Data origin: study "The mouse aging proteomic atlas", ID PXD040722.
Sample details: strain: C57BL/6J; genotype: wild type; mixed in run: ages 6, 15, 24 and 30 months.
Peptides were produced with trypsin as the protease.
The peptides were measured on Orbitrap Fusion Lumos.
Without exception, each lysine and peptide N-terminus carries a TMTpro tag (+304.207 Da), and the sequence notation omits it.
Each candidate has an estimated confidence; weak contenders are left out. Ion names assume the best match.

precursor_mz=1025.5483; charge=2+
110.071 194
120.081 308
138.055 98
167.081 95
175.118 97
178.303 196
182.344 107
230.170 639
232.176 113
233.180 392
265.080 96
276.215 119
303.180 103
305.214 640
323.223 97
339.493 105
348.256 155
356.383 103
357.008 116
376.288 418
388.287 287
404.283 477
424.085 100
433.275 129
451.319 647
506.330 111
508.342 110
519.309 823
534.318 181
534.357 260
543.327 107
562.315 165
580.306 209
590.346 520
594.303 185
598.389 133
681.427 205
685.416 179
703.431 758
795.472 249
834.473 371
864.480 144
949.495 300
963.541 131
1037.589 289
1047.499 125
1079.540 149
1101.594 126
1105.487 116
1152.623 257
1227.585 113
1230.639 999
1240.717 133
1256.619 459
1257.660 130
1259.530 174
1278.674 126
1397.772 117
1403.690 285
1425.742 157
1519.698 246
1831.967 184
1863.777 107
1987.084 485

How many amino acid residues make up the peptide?
12 amino acid residues.

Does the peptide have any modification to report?
Yes; oxidation on M11.

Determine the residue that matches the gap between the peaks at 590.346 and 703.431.
The peaks are 113.085 apart, matching leucine or isoleucine (L/I) with residue mass 113.084.

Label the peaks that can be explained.
451.319 = y1 +K; 1101.594 = y6; 404.283 = b1 +V; 519.309 = b2 +D; 590.346 = b3 +A; 703.431 = b4 +L; 834.473 = b5 +M; 949.495 = b6 +D; 534.357 = y2-CH4SO; 681.427 = y3-CH4SO; 795.472 = y4-CH4SO; 1037.589 = y6-CH4SO; 1152.623 = y7-CH4SO; 685.416 = b4-H2O; 376.288 = a1; 120.081 = immonium F; 305.214 = intact tag

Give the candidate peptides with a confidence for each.
1. VDALMDEINFM[Oxidation]K (confident)

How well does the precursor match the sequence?
Referenced to the computed m/z of 1025.5459, the error is +2.4 ppm.

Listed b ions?
b1, b2, b3, b4, b5 and b6.